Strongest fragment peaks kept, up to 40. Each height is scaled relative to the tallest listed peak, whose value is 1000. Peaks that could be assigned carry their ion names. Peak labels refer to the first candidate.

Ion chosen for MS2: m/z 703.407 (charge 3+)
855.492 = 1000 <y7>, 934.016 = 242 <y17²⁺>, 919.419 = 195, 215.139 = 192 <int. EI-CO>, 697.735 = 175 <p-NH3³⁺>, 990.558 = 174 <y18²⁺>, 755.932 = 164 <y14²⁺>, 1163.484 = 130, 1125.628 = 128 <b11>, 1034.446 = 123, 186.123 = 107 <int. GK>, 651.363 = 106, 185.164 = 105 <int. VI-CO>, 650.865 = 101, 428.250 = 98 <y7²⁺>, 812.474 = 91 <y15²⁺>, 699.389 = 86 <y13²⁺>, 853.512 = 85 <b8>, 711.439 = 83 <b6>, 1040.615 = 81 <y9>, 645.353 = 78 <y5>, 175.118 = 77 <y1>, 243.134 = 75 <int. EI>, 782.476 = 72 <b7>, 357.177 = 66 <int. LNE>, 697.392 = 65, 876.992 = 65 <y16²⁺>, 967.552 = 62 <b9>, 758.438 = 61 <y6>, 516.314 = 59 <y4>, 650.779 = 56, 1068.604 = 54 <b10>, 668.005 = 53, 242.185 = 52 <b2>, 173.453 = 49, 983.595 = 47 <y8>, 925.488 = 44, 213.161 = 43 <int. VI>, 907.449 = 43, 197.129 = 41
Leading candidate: KLNEILAANTGKPLEVIER (99%)
Formula: C93H162N26O29; Intensity explained: 78%; Cleavages seen: 16 of 18; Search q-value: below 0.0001; Protein match: ATP-dependent Clp protease proteolytic subunit (clpP, C0D190); Measured neutral mass: 2107.199 Da; Order not fixed by the main ion series: V16-E18

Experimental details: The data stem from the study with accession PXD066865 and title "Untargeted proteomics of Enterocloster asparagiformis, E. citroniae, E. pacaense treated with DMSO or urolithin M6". The sample: material: cell lysate; treatment: vehicle (DMSO); time: 4 h. Protease: trypsin. The mass spectrometer used for acquisition was Orbitrap Fusion.